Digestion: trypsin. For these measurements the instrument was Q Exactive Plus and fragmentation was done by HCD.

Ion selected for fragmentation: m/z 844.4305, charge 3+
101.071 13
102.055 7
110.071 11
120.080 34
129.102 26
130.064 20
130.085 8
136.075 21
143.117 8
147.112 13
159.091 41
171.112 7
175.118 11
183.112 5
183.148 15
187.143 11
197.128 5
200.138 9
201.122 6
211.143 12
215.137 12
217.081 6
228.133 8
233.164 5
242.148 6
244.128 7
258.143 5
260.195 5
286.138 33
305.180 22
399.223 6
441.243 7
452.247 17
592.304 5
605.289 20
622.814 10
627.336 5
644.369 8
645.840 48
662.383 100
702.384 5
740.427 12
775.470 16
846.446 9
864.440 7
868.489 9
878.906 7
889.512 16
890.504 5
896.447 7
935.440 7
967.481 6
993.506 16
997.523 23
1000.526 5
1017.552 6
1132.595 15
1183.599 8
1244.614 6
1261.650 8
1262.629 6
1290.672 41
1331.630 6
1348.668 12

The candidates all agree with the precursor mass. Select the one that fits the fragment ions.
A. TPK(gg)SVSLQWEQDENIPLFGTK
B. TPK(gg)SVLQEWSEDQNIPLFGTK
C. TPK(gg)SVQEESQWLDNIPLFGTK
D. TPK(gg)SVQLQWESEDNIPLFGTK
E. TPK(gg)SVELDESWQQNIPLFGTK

Best fit: B

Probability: 99%
Peak annotations:
* 147.11 = y1
* 305.18 = y3
* 452.25 = y4
* 662.38 = y6
* 775.47 = y7
* 889.51 = y8
* 1132.60 = y10
* 1261.65 = y11
* 1348.67 = y12
* 441.24 = b3
* 627.34 = b5
* 740.43 = b6
* 868.49 = b7
* 997.52 = b8
* 1183.60 = b9
* 592.30 = b9++
* 878.91 = b14++
* 935.44 = b15++
* 129.10 = y1-H2O
* 130.09 = y1-NH3
* 644.37 = y6-H2O
* 1000.53 = y9-NH3
* 1244.61 = y11-NH3
* 622.81 = y11-NH3++
* 1331.63 = y12-NH3
* 993.51 = y17-H2O++
* 171.11 = a2
* 183.15 = int. IP-CO
* 200.14 = int. NI-CO
* 211.14 = int. IP
* 217.08 = int. SE
* 228.13 = int. NI
* 242.15 = int. LQ
* 101.07 = imm Q
* 102.06 = imm E
* 120.08 = imm F
* 159.09 = imm W